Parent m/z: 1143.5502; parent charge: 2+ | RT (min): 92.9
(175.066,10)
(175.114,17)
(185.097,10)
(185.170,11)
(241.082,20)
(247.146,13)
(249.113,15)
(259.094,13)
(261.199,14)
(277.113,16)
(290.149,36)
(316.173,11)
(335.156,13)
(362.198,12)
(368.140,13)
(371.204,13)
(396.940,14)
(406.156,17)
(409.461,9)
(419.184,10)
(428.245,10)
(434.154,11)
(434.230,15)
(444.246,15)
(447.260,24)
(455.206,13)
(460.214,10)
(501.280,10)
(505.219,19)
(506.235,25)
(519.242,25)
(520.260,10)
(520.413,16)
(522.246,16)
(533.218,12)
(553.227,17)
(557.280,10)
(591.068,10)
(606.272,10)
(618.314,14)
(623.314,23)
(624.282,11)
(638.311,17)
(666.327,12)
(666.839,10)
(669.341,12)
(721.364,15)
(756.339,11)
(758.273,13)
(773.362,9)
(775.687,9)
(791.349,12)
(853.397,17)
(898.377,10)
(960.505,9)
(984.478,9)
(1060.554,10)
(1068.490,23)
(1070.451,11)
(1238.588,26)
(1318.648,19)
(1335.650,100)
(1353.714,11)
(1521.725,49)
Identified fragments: y2 +DR 290.15, y3 +E 419.18, y7 853.40, y9 +QS 1068.49, y11 +AV 1238.59, y12 +P 1335.65, y13 +W 1521.73, b2 +FV 247.15, b4 +EE 505.22, y12-NH3 1318.65, internal EEF 406.16, internal EEFI 519.24
Candidates:
  FVEEFIWPAVQSSALYEDR | fairly confident
PTMs: none
Theoretical neutral mass: 2285.1004 Da
Precursor mass error: -6.4 ppm
Intensity explained: 34%
Bond coverage: 9 of 18
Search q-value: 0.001
Neutral mass: 2285.086 Da
Peptide ends: one end was not made by the enzyme
Stretches of unproven order: F1-V2, F5-I6, A9-V10, Q11-S12, S13-Y16, D18-R19

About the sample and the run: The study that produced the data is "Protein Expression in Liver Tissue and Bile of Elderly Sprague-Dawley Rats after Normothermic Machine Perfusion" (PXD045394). The origin of the sample is Rattus norvegicus. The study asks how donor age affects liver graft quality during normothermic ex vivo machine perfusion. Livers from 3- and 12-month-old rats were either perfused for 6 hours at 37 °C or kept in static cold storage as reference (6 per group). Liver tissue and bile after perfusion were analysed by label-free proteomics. Protein digestion was performed with trypsin. The instrument in this experiment was impact II.